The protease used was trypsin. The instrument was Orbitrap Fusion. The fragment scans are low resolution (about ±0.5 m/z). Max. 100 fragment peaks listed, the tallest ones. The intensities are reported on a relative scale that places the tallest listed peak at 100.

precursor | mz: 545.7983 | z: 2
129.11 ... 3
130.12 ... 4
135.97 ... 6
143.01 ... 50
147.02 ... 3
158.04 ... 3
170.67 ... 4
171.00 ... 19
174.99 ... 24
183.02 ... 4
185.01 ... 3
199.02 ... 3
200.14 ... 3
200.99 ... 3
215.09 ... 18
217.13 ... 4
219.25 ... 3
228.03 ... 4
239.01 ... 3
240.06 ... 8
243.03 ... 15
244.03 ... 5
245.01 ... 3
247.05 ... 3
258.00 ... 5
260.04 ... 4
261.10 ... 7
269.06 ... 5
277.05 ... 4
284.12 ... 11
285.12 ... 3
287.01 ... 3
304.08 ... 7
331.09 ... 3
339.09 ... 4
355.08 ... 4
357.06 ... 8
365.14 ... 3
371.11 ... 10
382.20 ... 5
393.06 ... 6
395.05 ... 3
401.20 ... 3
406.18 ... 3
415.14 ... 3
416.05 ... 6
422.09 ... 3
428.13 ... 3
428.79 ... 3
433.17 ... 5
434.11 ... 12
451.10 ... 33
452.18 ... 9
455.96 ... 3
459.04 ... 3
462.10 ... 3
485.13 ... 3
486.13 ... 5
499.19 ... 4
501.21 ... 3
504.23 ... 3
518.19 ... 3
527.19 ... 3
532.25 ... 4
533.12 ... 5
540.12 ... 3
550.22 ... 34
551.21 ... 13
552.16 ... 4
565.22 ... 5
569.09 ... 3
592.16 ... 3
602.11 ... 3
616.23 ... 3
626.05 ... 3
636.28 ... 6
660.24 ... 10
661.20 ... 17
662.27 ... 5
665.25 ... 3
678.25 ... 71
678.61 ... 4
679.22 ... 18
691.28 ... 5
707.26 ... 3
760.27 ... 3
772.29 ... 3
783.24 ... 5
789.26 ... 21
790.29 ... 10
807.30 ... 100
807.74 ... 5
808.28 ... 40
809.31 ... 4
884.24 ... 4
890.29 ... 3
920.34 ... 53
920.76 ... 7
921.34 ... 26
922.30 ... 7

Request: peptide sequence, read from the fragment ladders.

The neutral mass of the precursor (m/z 545.7983, 2+) is 1089.582 Da.

y-ion ladder, read starting at the C-terminus, from H2O plus a proton (19.018):
y1 174.99: +155.97 = R
y2 304.08: +129.09 = E
y3 451.10: +147.02 = F
y4 550.22: +99.12 = V
y5 678.25: +128.03 = K/Q
y6 807.30: +129.05 = E
y7 920.34: +113.04 = L/I
Subtract the last y ion from the whole peptide (MH+): 170.25 = possibly A + V, or G + L/I

b series from the N-terminal end, starting value H+ (1.007):
b2 171.00: +169.99 = possibly A + V, or G + L/I
b3 284.12: +113.12 = L/I

The steps fix {169.99}LE(K/Q)VFER, where a mass stands for residues that they leave open. L stands for leucine or isoleucine, which have the same mass.

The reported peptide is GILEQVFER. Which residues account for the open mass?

169.99 = GI (calculated 170.106)
Total: 1089.582 Da calculated, 1089.582 Da from the precursor.

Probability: 99%
Fragment assignments:
174.99	y1
304.08	y2
451.10	y3
550.22	y4
678.25	y5
807.30	y6
920.34	y7
171.00	b2
284.12	b3
158.04	y1-NH3
287.01	y2-NH3
434.11	y3-NH3
533.12	y4-NH3
660.24	y5-H2O
661.20	y5-NH3
789.26	y6-H2O
143.01	a2
452.18	y3 M+1
551.21	y4 M+1
662.27	y5-NH3 M+1